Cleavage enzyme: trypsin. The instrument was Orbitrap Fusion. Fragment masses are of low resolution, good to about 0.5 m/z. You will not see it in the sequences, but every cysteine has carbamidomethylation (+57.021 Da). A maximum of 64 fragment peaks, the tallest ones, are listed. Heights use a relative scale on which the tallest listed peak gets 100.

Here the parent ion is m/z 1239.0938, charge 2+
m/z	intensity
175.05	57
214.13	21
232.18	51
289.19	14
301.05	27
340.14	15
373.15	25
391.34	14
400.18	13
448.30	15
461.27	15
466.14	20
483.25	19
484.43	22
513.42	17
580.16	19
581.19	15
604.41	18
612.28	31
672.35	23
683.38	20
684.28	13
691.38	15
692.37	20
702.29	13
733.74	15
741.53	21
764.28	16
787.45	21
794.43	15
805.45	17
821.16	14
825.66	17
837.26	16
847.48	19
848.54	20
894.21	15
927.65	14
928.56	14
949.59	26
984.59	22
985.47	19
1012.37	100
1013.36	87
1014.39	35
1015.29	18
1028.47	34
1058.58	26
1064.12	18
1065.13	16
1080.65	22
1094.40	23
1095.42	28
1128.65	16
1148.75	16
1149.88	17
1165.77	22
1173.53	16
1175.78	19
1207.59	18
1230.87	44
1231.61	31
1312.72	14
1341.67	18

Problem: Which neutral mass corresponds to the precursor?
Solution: Subtract 1.00728 from the m/z and multiply the result by 2: 2476.173 Da.

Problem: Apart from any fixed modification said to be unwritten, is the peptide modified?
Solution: No, none.

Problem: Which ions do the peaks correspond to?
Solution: y3 289.19 | y5 483.25 | y6 612.28 | y7 683.38 | y11 1094.40 | y12 1165.77 | y17 2+ 894.21 | b3 301.05 | b4 448.30 | b6 691.38 | b11 1312.72 | y5-NH3 466.14 | b7-NH3 787.45 | precursor-NH3 2+ 1230.87

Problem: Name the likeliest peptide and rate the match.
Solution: DGQFDQIEQNHAGQLIAEGHAAK (confidence 0.99)

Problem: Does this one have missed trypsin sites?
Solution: It has none.

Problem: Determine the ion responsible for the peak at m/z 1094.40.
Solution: What appears at m/z 1094.40 is y11, namely the last 11 residues (GQLIAEGHAAK), charge 1+.

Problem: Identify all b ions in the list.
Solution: b3, b4, b6 and b11.